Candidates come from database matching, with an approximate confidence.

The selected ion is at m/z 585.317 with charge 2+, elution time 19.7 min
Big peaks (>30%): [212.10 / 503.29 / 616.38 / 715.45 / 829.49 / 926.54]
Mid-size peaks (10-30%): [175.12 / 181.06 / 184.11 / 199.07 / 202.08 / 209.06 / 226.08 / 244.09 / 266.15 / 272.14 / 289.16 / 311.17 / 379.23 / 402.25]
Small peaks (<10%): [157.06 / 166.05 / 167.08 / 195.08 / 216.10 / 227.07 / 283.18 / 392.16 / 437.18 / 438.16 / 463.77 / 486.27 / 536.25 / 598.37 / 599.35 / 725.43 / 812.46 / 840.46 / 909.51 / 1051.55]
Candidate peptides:
1. ENPNVLTINR (almost certain)
PTMs: none
Monoisotopic mass: 1168.6200 Da
Matched intensity: 83%
Backbone bonds with an ion: 8 of 9
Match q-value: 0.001
Observed mass: 1168.619 Da
Order not shown by the fragments: E1-N2
Matched peaks: y1 at 175.12, y2 at 289.16, y3 at 402.25, y4 at 503.29, y5 at 616.38, y6 at 715.45, y7 at 829.49, y8 at 926.54, y8^2+ at 463.77, b2 at 244.09, y2-17 at 272.14, y4-17 at 486.27, y5-18 at 598.37, y5-17 at 599.35, y7-17 at 812.46, y8-17 at 909.51, b2-18 at 226.08, b2-17 at 227.07, b4-18 at 437.18, b4-17 at 438.16, b5-18 at 536.25, a2 at 216.10, internal NP-28 at 184.11, internal NP at 212.10, internal PNV at 311.17

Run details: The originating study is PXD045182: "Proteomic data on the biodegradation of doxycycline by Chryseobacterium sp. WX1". The sample was obtained from Chryseobacterium sp. P567. Sample details: strain: WX1; material: cells; time: 24 h; medium: doxycycline degradation medium. Proteins were digested with trypsin. Note that the data were acquired on Orbitrap Exploris 480 with HCD fragmentation.